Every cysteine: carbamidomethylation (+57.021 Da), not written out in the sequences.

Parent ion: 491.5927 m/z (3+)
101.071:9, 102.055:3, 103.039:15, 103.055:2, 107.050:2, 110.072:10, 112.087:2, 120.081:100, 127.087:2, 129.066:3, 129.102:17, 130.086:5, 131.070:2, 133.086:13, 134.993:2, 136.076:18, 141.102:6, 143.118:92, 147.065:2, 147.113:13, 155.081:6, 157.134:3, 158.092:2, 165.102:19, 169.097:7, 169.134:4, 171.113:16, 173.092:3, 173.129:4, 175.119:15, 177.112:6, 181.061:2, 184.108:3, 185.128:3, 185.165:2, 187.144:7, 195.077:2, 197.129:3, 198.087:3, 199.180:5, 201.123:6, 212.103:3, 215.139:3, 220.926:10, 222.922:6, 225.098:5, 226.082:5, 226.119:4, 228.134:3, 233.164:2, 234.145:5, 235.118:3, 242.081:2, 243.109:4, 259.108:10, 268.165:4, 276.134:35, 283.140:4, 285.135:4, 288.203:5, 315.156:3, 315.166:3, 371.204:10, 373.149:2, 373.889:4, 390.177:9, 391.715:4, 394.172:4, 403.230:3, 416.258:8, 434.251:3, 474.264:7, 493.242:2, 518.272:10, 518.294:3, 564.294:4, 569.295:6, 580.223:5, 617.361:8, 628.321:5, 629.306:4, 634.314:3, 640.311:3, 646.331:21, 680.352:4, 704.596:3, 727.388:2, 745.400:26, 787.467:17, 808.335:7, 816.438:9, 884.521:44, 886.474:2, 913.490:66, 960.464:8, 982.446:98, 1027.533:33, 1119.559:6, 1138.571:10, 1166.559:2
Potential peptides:
* GLFQNPAVQFHSK (0.99)
PTMs: none | Elemental formula: C68H101N19O18 | Theoretical neutral mass: 1471.7572 Da | Matched intensity: 55% | Protein match: FAD synthase (FLAD1, Q8NFF5) | Position in protein: 270-282 | Protein's organism: Homo sapiens | Stretches of unproven order: G1-L2, F3-Q4
Peak identities: 101.07 [imm Q], 110.07 [imm H], 120.08 [imm F], 129.10 [y1-H2O], 130.09 [y1-NH3], 141.10 [int PA-CO], 143.12 [a2], 147.11 [y1], 169.10 [int PA], 171.11 [b2], 184.11 [int NP-CO], 212.10 [int NP], 225.10 [int HS], 228.13 [int VQ], 234.15 [y2], 243.11 [int QN], 268.17 [int PAV], 276.13 [int FQ], 283.14 [int NPA], 285.14 [int FH], 315.16 [y5-NH3(2+)], 371.20 [y3], 390.18 [int FQN], 518.27 [y4], 569.30 [y10-H2O(2+)], 628.32 [y5-H2O], 629.31 [y5-NH3], 640.31 [b6-NH3], 646.33 [y5], 680.35 [int PAVQFH], 727.39 [y6-H2O], 745.40 [y6], 816.44 [y7], 913.49 [y8], 1027.53 [y9], 1138.57 [y10-NH3]

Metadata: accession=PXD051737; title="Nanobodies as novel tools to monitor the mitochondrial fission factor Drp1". The sample was prepared from Homo sapiens. Conditions of this sample: strain: HEK293; material: cell lysate pull-down (bound fraction); extract: nanotrap immunoprecipitation. Digestion was done with trypsin. Instrument of acquisition: Q Exactive HF. Fragment m/z values are singly charged equivalents where a charge could be assigned, and as recorded otherwise.